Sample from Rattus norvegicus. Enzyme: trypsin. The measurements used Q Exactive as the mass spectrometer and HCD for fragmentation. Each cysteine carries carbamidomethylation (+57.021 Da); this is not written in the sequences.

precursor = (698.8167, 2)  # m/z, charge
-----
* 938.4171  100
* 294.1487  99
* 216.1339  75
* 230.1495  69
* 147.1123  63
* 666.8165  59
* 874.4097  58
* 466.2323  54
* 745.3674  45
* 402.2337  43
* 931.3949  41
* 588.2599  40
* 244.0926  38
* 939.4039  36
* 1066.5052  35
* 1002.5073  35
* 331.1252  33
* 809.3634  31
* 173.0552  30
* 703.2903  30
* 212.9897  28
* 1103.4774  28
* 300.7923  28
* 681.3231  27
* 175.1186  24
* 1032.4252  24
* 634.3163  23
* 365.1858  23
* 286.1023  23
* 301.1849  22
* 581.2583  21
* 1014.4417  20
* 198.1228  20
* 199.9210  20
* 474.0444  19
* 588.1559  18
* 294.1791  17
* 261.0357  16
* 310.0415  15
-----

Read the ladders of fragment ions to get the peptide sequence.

Converting the precursor at m/z 698.8167 (2+) to neutral mass gives 1395.619 Da.

The y ions, taken from the C-terminus, build up from water plus a proton (19.018):
y1 147.1123: +128.0945 = K
y2 294.1487: +147.0364 = M(+15.99)
y3 365.1858: +71.0371 = A
y4 466.2323: +101.0465 = T
y5 581.2583: +115.0260 = D
y7 809.3634: +228.1051 = maybe D + L/I, or E + V, or M + P, or N + N; order not shown
y8 938.4171: +129.0537 = E
y9 1066.5052: +128.0881 = K
Step from the last y ion to MH+: 330.12 = a stretch that the mass alone does not identify

b fragments, read from the N-terminus, starting with one proton (1.007):
b2 173.0552: +172.0479 = maybe D + G; order not shown
b3 244.0926: +71.0374 = A
b4 331.1252: +87.0326 = S
b6 588.2599: +257.1347 = maybe A + W, or E + K, or R + T; order not shown
b7 703.2903: +115.0304 = D
b9 931.3949: +228.1046 = maybe D + L/I, or E + V, or M + P, or N + N; order not shown
b11 1103.4774: +172.0825 = maybe A + T; order not shown
From the final b ion to the whole peptide (MH+ minus water): 275.14 = maybe F + Q, or K + M(+15.99); order not shown

Joining the ladders at b 703.2903 and y 581.2583: 113.08 = L/I

Putting the steps together: [172.0479]ASKEDLDTAM(+15.99)K. This is not a full sequence. I and L are not distinguished.

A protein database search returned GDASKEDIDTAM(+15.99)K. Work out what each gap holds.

GD weighs 172.048, for the gap of 172.0479.
The peptide's calculated mass is 1395.619 Da.

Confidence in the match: secure
What each peak is: 147.1123 = y1, 173.0552 = b2, 198.1228 = int(SK-H2O), 216.1339 = int(SK), 230.1495 = y2-CH4SO, 244.0926 = b3, 294.1487 = y2, 301.1849 = y3-CH4SO, 331.1252 = b4, 365.1858 = y3, 402.2337 = y4-CH4SO, 466.2323 = y4, 581.2583 = y5, 588.2599 = b6, 666.8165 = precursor-CH4SO²⁺, 703.2903 = b7, 745.3674 = y7-CH4SO, 809.3634 = y7, 874.4097 = y8-CH4SO, 931.3949 = b9, 938.4171 = y8, 1002.5073 = y9-CH4SO, 1014.4417 = b10-H2O, 1066.5052 = y9, 1103.4774 = b11